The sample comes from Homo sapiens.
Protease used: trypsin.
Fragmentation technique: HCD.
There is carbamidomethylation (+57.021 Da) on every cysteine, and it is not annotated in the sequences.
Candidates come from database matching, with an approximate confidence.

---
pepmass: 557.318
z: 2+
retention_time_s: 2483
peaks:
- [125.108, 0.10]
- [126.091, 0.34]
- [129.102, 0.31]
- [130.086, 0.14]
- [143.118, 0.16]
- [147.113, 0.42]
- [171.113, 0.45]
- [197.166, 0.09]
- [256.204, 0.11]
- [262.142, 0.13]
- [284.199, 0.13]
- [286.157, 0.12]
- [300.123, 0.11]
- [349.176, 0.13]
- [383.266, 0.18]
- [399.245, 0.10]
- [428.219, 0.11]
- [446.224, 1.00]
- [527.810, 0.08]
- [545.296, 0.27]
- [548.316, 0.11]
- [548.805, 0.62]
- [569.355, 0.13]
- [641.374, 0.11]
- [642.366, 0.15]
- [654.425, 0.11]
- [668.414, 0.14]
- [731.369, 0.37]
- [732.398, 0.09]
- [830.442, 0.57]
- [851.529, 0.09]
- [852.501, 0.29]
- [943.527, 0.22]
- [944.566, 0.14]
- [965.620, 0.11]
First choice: [Acetyl]-KLVWVPSDK (0.99)
Share of listed intensity explained: 79%
Bond coverage: 8 of 8
Taxon: Homo sapiens
Order not fixed by the main ion series: none
Assignments: 147.11 y1, 262.14 y2, 349.18 y3, 446.22 y4, 545.30 y5, 731.37 y6, 830.44 y7, 943.53 y8, 171.11 b1, 284.20 b2, 383.27 b3, 569.36 b4, 668.41 b5, 852.50 b7, 129.10 y1-H2O, 130.09 y1-NH3, 428.22 y4-H2O, 143.12 a1, 256.20 a2, 548.32 p-H2O^2, 548.81 p-NH3^2, 286.16 int VW